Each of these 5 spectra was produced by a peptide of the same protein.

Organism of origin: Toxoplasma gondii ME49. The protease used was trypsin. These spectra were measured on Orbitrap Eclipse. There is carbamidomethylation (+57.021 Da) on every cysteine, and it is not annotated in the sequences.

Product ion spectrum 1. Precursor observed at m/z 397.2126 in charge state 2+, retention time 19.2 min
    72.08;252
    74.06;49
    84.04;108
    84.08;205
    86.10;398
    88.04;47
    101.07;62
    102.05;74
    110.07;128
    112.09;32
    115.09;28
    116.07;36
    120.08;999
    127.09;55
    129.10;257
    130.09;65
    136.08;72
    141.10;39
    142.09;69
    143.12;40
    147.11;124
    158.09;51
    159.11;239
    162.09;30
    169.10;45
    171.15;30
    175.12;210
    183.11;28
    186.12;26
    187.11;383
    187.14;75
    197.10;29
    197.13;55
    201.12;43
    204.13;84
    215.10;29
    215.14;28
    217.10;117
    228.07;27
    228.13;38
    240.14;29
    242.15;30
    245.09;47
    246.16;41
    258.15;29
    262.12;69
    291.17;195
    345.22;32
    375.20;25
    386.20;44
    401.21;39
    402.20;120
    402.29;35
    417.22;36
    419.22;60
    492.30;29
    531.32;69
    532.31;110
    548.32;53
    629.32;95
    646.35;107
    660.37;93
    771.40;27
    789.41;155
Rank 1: FNLQSGK
Probability correct: 99%
Annotation:
mz,ion
120.08,imm F
86.10,imm L/I
187.11,y2-NH3
129.10,y1-H2O
84.08,imm K-NH3
291.17,y3
147.11,y1
402.20,y4-NH3
532.31,y5
84.04,imm Q-NH3
646.35,y6
629.32,y6-NH3
204.13,y2
262.12,b2
130.09,y1-NH3
101.07,imm Q
419.22,y4
245.09,b2-NH3
386.20,internal LQSG
401.21,y4-H2O
228.13,internal NL
242.15,internal LQ
258.15,y5-NH3^2+
186.12,y2-H2O
375.20,b3

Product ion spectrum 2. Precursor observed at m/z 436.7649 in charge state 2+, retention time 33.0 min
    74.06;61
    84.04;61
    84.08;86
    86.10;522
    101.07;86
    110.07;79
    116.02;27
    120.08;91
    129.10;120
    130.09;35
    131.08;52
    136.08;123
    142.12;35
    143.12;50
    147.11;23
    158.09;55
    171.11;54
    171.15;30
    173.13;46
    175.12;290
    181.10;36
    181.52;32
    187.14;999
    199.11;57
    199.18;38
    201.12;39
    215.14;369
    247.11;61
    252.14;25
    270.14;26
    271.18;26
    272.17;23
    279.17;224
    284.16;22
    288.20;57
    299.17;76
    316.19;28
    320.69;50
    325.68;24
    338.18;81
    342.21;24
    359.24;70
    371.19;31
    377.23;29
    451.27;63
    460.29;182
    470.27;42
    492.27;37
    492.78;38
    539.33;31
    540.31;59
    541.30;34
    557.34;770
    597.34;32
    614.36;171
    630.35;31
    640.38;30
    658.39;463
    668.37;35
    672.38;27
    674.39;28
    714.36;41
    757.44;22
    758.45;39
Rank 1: TLTPTALR
Probability correct: 99%
Annotation:
mz,ion
187.14,a2
557.34,y5
86.10,imm L/I
658.39,y6
215.14,b2
175.12,y1
279.17,y5^2+
460.29,y4
359.24,y3
74.06,a1
199.11,internal TP
288.20,y2
158.09,y1-NH3
171.11,internal TP-CO
320.69,y6-H2O^2+
181.10,internal TP-H2O
371.19,internal TPTA
539.33,y5-H2O
640.38,y6-H2O
377.23,y7-H2O^2+
316.19,b3
270.14,internal PTA
271.18,y2-NH3
252.14,internal PTA-H2O
342.21,y3-NH3

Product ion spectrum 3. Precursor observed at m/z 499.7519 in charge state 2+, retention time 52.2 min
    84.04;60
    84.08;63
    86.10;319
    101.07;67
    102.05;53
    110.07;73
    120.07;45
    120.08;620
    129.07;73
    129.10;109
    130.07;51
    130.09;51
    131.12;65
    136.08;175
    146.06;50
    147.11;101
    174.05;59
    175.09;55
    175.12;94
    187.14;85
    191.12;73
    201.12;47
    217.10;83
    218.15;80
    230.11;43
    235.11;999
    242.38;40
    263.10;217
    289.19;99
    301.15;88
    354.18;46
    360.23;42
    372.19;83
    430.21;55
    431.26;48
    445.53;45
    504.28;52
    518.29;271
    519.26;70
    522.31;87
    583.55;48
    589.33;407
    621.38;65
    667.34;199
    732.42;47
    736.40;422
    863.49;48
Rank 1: DFFASAAAAK
Probability correct: 99%
Annotation:
mz,ion
235.11,a2
120.08,imm F
736.40,y8
589.33,y7
518.29,y6
263.10,b2
129.10,y1-H2O
147.11,y1
289.19,y3
301.15,internal ASAA
218.15,y2
84.08,imm K-NH3
130.09,y1-NH3
431.26,y5
201.12,y2-NH3
230.11,internal ASA
360.23,y4

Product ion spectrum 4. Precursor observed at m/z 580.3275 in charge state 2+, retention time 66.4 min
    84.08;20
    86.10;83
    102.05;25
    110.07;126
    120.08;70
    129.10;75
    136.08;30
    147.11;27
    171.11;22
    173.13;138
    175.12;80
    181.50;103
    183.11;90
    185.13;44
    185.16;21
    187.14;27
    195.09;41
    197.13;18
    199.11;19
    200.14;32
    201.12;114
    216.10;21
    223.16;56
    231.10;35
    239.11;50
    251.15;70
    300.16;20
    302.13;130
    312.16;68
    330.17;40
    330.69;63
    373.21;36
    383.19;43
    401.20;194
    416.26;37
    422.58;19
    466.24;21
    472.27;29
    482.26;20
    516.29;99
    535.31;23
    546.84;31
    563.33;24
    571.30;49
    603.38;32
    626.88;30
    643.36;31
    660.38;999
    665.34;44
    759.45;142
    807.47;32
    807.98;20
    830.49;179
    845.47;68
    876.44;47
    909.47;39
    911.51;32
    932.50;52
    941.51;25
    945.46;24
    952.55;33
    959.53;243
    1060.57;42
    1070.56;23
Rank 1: VTEAVPFGLAR
Probability correct: 99%
Annotation:
mz,ion
660.38,y6
959.53,y9
401.20,b4
830.49,y8
759.45,y7
173.13,a2
302.13,internal TEA
201.12,b2
183.11,b2-H2O
86.10,imm L/I
175.12,y1
120.08,imm F
312.16,b3-H2O
330.69,y6^2+
185.13,internal LA
383.19,b4-H2O
1060.57,y10
330.17,b3
416.26,y4
373.21,a4
231.10,internal TE
643.36,y6-NH3
941.51,y9-H2O
102.05,imm E
563.33,y5
171.11,internal AV
300.16,internal EAV
482.26,b5-H2O
197.13,internal VP

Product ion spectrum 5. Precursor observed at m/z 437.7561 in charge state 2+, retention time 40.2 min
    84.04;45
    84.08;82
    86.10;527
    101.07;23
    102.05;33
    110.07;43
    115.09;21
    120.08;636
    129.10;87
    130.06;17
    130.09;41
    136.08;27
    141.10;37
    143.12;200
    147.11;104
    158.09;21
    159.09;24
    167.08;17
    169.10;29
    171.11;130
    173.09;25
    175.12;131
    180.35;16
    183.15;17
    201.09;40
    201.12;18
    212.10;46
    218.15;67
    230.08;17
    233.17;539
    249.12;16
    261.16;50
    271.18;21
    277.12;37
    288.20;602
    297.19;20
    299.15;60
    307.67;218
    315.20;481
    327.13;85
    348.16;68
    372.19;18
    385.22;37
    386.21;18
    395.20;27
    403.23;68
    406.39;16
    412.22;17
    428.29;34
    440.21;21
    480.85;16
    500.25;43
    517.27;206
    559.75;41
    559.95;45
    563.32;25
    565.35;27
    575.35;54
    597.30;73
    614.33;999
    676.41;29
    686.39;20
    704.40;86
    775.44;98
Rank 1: VAEFLPAK
Probability correct: 99%
Annotation:
mz,ion
120.08,imm F
86.10,imm L/I
315.20,y3
143.12,a2
171.11,b2
147.11,y1
775.44,y7
129.10,y1-H2O
704.40,y6
84.08,imm K-NH3
348.16,internal AEF
218.15,y2
575.35,y5
84.04,imm E-H2O
130.09,y1-NH3
428.29,y4
102.05,imm E
686.39,y6-H2O
297.19,y3-H2O
201.12,y2-NH3

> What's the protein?
WD domain, G-beta repeat-containing protein (TGME49_269770, S8F1A6).

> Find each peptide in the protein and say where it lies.
VTEAVPFGLAR (107-117), VAEFLPAK (180-187), DFFASAAAAK (237-246), TLTPTALR (586-593), FNLQSGK (626-632).

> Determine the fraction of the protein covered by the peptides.
They account for 44 of the protein's 1127 residues (4%).